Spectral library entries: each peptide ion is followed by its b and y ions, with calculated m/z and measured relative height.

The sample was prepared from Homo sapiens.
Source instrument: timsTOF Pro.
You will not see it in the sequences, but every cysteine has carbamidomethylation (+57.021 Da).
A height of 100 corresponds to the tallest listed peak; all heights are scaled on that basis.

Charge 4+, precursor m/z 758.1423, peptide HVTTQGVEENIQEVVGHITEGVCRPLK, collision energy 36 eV
733.401=100.0 y13^2+, 847.456=99.0 y15^2+, 624.310=96.6 b6, 723.378=54.3 b7, 733.350=52.4 b13^2+,
852.421=49.5 b8, 911.486=49.0 y16^2+, 415.239=39.3 y7^2+, 1154.092=38.4 y20^2+, 1089.570=37.9 y19^2+,
782.935=35.9 y14^2+, 362.193=35.4 b7^2+, 829.471=35.0 y7, 237.135=33.0 b2, 284.148=33.0 b5^2+,
479.761=31.5 y8^2+, 513.351=29.1 y4, 426.714=28.6 b8^2+, 1059.562=27.2 y9, 1232.137=26.2 y22^2+,
683.867=25.7 y12^2+, 337.194=25.2 y5^2+, 1025.049=24.8 y18^2+, 439.230=24.3 b4, 491.235=24.3 b9^2+,
1172.646=23.8 y10, 1095.506=23.3 b10, 673.381=22.3 y5, 530.284=20.4 y9^2+, 968.028=20.4 y17^2+,
981.464=20.4 b9, 357.250=19.4 y3, 655.356=15.5 y11^2+, 958.514=15.5 y8, 567.289=12.1 b5,
1385.682=11.2 b25^2+, 312.659=10.7 b6^2+, 338.182=6.3 b3

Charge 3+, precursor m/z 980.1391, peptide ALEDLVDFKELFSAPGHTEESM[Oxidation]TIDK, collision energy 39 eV
680.806=100.0 y12^2+, 985.997=95.2 b18^2+, 603.769=77.2 y10^2+, 1050.518=64.2 b19^2+, 641.350=63.4 b6,
1377.644=58.6 y24^2+, 429.198=56.5 b4, 716.325=56.5 y13^2+, 710.339=55.9 y6, 1273.667=49.7 b11,
1263.552=44.1 y11, 1255.610=42.7 y22^2+, 1018.486=42.1 y18^2+, 314.171=41.4 b3, 262.140=40.7 y2,
542.282=40.0 b5, 1149.533=36.5 y20^2+, 756.377=35.9 b7, 1360.605=35.9 y12, 839.382=33.8 y7,
968.424=32.4 y8, 1160.583=27.6 b10, 710.872=26.2 b12^2+, 759.841=22.8 y14^2+, 889.917=16.6 y16^2+,
375.224=8.3 y3, 1199.068=8.3 y21^2+, 903.446=7.6 b8, 1069.472=7.6 y9, 1313.123=6.9 y23^2+

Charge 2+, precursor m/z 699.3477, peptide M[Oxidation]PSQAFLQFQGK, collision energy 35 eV
332.193=100.0 y3, 720.404=66.4 y6, 791.376=63.9 b7, 607.320=58.2 y5, 245.095=49.2 b2,
678.292=44.3 b6, 460.186=41.8 b4, 1066.568=39.4 y9, 1194.561=36.9 b10, 531.223=32.8 b5,
1153.600=32.8 y10, 1250.653=32.0 y11, 479.261=22.1 y4, 938.509=18.8 y8, 867.472=9.8 y7,
919.434=9.0 b8

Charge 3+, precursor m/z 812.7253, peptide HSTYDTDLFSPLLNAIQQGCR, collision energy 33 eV
540.735=100.0 b9^2+, 761.372=85.9 y6, 489.209=84.6 b4, 946.452=79.9 y8, 467.201=73.1 b8^2+,
689.320=71.1 b12^2+, 745.862=70.5 b13^2+, 584.251=59.7 b10^2+, 832.409=52.3 y7, 520.230=51.7 y4,
635.340=50.3 y11^2+, 648.288=49.7 y5, 802.883=49.7 b14^2+, 933.395=48.3 b8, 410.659=46.3 b7^2+,
604.236=45.6 b5, 678.856=45.6 y12^2+, 820.311=44.3 b7, 838.402=42.9 b15^2+, 392.171=40.3 y3,
632.778=38.3 b11^2+, 1377.632=36.9 b12, 1356.705=36.2 y12, 335.150=34.9 y2, 1167.495=34.9 b10,
1269.673=34.2 y11, 416.708=30.2 y7^2+, 1051.513=28.9 b19^2+, 530.272=26.9 y9^2+, 705.284=24.8 b6,
1675.796=20.1 b15, 324.648=16.1 y5^2+, 1059.536=16.1 y9, 1080.463=16.1 b9, 1172.620=15.4 y10

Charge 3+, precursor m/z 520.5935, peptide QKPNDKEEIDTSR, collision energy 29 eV
363.199=100.0 y3, 478.226=77.4 y4, 720.352=71.9 y6, 652.310=67.1 y11^2+, 603.784=59.6 y10^2+,
425.201=48.6 y7^2+, 716.357=39.7 y12^2+, 591.310=32.9 y5, 840.421=32.2 b7, 1092.517=27.4 y9,
583.283=23.3 b5, 977.490=15.8 y8, 849.395=6.8 y7

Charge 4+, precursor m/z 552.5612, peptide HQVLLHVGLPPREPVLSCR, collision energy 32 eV
605.822=100.0 y10^2+, 478.277=73.1 b4, 690.874=61.1 y12^2+, 740.409=50.3 y13^2+, 499.301=48.0 b9^2+,
591.361=47.4 b5, 442.759=46.3 b8^2+, 731.387=45.7 y6, 634.334=40.6 y5, 365.193=39.4 b3,
364.714=37.7 b6^2+, 508.769=36.6 y8^2+, 860.429=36.0 y7, 808.938=34.9 y14^2+, 865.480=34.3 y15^2+,
557.295=33.2 y9^2+, 1016.531=30.9 y8, 266.125=29.2 b2, 366.197=27.4 y6^2+, 535.266=25.7 y4,
674.404=21.7 b12^2+, 728.420=21.7 b6, 662.364=19.4 y11^2+, 922.022=6.3 y16^2+